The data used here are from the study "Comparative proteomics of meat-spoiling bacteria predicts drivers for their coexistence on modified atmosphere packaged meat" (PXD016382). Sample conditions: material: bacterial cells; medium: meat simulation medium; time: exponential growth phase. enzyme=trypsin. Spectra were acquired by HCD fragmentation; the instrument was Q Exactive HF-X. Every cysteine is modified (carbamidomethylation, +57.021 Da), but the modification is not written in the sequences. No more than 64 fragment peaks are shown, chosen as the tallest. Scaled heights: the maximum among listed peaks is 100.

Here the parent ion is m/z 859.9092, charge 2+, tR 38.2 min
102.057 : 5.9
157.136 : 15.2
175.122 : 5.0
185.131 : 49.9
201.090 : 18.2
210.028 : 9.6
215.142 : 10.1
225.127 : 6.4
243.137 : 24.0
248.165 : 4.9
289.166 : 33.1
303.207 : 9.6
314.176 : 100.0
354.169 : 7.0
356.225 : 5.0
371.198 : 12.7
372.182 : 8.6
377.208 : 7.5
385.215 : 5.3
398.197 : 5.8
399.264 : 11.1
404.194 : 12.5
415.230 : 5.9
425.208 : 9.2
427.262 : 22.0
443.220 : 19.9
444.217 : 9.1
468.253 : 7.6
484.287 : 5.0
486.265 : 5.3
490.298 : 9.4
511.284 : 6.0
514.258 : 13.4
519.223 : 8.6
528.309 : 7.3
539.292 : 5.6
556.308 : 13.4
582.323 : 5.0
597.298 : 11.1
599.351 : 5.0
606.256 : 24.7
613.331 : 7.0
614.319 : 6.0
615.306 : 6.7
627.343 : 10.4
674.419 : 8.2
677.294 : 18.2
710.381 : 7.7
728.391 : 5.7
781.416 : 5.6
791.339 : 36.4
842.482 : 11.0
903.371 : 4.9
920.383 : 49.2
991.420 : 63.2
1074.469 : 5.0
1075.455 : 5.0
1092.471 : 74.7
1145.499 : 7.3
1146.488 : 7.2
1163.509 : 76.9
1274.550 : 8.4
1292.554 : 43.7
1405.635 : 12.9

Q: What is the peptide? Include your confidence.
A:
* LAELEATAENASDDNR	99%

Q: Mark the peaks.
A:
* 175.122 = y1
* 289.166 = y2
* 404.194 = y3
* 519.223 = y4
* 606.256 = y5
* 677.294 = y6
* 791.339 = y7
* 920.383 = y8
* 991.420 = y9
* 1092.471 = y10
* 1163.509 = y11
* 1292.554 = y12
* 1405.635 = y13
* 185.131 = b2
* 314.176 = b3
* 427.262 = b4
* 556.308 = b5
* 627.343 = b6
* 728.391 = b7
* 1074.469 = y10-18
* 1145.499 = y11-18
* 1146.488 = y11-17
* 1274.550 = y12-18
* 710.381 = b7-18
* 781.416 = b8-18
* 157.136 = a2
* 399.264 = a4
* 528.309 = a5
* 599.351 = a6
* 201.090 = int. AE
* 215.142 = int. EL-28
* 225.127 = int. EL-18
* 243.137 = int. EL
* 354.169 = int. ELE-18
* 372.182 = int. ELE
* 443.220 = int. AELE
* 102.057 = Imm-E